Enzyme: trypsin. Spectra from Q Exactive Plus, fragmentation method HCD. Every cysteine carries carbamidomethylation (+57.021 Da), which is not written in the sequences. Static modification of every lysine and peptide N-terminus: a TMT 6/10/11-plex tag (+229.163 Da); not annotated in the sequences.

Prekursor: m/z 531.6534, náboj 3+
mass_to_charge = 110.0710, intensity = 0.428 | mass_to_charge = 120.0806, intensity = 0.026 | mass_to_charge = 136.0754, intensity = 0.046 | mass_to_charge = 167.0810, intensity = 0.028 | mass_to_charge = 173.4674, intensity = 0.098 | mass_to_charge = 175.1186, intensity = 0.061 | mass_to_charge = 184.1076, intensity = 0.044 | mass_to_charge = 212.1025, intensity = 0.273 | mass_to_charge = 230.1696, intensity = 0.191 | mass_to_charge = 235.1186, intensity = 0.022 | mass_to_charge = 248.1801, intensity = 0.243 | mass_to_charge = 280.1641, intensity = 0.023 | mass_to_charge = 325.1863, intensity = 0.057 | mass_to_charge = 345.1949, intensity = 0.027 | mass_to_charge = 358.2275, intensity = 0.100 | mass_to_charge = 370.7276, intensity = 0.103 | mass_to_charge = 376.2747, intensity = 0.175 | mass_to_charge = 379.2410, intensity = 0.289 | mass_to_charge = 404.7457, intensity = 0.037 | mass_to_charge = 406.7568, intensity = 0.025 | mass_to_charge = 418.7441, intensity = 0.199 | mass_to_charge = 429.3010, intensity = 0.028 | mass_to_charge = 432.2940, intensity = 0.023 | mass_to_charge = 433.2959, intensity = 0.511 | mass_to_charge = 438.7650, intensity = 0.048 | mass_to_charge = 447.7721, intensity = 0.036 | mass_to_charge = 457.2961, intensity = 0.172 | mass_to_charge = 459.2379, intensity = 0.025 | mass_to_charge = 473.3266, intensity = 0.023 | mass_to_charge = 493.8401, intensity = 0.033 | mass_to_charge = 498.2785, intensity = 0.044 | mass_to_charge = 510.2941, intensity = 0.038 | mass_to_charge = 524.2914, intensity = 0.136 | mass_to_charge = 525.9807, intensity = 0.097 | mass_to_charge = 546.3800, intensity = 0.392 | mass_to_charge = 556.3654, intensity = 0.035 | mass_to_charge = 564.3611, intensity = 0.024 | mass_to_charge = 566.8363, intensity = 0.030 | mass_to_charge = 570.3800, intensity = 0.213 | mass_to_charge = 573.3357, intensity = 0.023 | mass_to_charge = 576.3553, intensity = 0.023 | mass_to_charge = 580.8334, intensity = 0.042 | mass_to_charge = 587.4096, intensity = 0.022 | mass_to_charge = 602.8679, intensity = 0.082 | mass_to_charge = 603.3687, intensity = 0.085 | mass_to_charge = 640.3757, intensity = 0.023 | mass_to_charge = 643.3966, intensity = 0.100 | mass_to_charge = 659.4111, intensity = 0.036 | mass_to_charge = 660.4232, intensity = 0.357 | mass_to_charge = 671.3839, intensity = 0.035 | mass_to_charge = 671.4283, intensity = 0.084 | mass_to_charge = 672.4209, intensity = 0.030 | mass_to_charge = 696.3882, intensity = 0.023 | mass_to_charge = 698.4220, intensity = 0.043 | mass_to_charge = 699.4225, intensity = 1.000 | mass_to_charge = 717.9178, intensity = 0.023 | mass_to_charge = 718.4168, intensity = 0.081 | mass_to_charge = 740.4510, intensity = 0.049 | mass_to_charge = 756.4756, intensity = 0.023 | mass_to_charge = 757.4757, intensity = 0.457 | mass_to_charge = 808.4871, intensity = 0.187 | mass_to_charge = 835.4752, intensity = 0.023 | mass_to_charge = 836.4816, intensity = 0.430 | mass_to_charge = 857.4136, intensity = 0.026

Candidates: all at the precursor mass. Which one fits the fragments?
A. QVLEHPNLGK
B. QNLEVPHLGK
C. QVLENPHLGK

Answer: A
b and y ions with a match: 15 for A, 6 for B and 10 for C.

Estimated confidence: very strong, 99%
Interpreted peaks: 110.0710 -> imm(H), 184.1076 -> internal PN-CO, 212.1025 -> internal PN, 230.1696 -> whole tag, 235.1186 -> internal HP, 325.1863 -> internal PNL, 358.2275 -> b1, 370.7276 -> y5-NH3(2+), 376.2747 -> y1, 379.2410 -> y5(2+), 418.7441 -> b5(2+), 429.3010 -> a2, 433.2959 -> y2, 447.7721 -> y6(2+), 457.2961 -> b2, 524.2914 -> b7(2+), 525.9807 -> precursor-NH3(3+), 546.3800 -> y3, 570.3800 -> b3, 580.8334 -> b8(2+), 643.3966 -> y4-NH3, 660.4232 -> y4, 671.4283 -> a4, 699.4225 -> b4, 740.4510 -> y5-NH3, 757.4757 -> y5, 808.4871 -> a5, 836.4816 -> b5